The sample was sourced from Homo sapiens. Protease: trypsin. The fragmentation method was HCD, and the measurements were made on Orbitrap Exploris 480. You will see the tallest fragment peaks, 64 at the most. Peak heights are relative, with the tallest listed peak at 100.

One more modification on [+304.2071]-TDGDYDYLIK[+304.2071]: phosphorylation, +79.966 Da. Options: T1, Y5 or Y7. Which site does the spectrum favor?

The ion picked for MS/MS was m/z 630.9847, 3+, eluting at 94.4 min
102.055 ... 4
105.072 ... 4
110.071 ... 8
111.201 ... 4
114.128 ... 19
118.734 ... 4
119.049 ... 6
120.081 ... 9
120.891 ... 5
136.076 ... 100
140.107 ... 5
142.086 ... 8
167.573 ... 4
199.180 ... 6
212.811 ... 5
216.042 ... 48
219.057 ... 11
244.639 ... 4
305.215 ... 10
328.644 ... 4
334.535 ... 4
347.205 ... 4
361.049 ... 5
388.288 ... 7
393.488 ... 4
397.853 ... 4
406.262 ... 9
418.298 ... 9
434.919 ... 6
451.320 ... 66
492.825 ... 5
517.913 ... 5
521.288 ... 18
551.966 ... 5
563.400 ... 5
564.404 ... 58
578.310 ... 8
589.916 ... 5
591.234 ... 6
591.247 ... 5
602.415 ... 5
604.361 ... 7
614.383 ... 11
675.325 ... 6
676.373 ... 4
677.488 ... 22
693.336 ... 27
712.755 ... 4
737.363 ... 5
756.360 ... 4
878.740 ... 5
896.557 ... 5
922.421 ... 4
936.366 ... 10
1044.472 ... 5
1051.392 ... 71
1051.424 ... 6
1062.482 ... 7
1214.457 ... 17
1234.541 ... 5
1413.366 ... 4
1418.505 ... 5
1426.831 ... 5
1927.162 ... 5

With the modification on Y5 there is a fit to b5 at 936.366 and b6 at 1051.392; with it on Y7 there is not. The assignment to Y5 agrees with b1 at 406.262, b2 at 521.288 and b4 at 693.336, while the assignment to T1 does not. The peptide is [+304.2071]-TDGDY[+79.9663]DYLIK[+304.2071], with the modification on Y5.

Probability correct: 0.99
Annotation:
ion	m/z
imm(Y)	136.076
imm(Y(ph))	216.042
tag ion	305.215
b1	406.262
y1	451.320
b2	521.288
y2	564.404
b3	578.310
b4-H2O	675.325
y3	677.488
b4	693.336
b5	936.366
b6	1051.392
b7	1214.457